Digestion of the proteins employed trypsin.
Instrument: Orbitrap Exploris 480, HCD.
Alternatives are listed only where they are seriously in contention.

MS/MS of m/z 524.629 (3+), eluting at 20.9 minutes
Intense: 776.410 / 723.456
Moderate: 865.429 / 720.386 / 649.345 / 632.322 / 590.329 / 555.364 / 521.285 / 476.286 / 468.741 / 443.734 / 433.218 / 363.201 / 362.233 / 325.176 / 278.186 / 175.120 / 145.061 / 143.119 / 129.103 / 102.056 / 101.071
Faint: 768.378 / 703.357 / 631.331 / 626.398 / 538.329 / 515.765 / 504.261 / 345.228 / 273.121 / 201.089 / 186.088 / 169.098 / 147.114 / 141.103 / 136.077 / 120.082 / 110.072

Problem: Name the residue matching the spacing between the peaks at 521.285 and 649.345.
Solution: Observed difference: 128.060. Matching residue: glutamine (Q). Residue mass: 128.059.

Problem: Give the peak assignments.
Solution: 175.12 [y1], 345.23 [y3], 555.36 [y5], 278.19 [y5++], 626.40 [y6], 723.46 [y7], 362.23 [y7++], 521.29 [b5], 649.35 [b6], 325.18 [b6++], 720.39 [b7], 433.22 [b4-NH3], 504.26 [b5-NH3], 631.33 [b6-H2O], 632.32 [b6-NH3], 703.36 [b7-NH3], 101.07 [a1], 141.10 [int PA-CO], 169.10 [int PA], 201.09 [int AE], 102.06 [imm(E)], 110.07 [imm(H)]

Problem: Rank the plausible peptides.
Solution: QHLAAQAEPAPLGLR (prob. 99%)
Likely co-fragmented peptide: SGQWNLSTR (2+), giving 145.06 [b2], 273.12 [b3], 363.20 [y3], 476.29 [y4], 590.33 [y5], 776.41 [y6]